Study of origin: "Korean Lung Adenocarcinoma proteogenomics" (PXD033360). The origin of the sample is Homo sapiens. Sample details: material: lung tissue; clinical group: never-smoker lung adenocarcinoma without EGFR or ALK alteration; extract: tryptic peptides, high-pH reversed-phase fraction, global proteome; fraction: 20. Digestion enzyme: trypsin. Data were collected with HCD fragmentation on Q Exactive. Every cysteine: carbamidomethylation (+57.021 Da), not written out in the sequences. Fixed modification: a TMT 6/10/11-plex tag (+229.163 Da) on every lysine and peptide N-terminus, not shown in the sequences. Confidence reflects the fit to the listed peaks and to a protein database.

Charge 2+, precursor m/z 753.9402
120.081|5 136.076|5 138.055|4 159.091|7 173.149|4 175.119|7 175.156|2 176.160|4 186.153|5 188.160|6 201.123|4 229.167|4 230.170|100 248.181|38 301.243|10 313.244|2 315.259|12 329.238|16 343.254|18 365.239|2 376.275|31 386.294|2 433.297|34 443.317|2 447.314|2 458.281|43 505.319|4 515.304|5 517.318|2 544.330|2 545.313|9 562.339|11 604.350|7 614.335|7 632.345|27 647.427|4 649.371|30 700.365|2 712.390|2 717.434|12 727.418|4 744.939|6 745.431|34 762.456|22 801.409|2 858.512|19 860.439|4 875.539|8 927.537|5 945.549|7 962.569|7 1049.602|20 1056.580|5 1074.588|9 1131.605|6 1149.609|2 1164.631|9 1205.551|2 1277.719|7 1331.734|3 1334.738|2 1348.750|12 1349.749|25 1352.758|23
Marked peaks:
376.275  y1
433.297  y2
562.339  y3
649.371  y4
762.456  y5
875.539  y6
962.569  y7
1049.602  y8
1164.631  y9
343.254  b1
458.281  b2
545.313  b3
632.345  b4
745.431  b5
858.512  b6
945.549  b7
1074.588  b8
1131.605  b9
544.330  y3-H2O
614.335  b4-H2O
727.418  b5-H2O
927.537  b7-H2O
1056.580  b8-H2O
315.259  a1
517.318  a3
604.350  a4
717.434  a5
744.939  prec-H2O 2+
201.123  int. SI
230.170  intact tag
Shortlist:
1. LDSSIISEGK | 99%
Mods: only the fixed ones
Chemical formula: C60[13C]8H117N13[15N]2O22
Monoisotopic mass: 1505.8707 Da
Mass error: -3.2 ppm
Intensity explained: 69%
Backbone bonds with an ion: 9 of 9
Measured neutral mass: 1505.866 Da
Residues the ladder does not order: none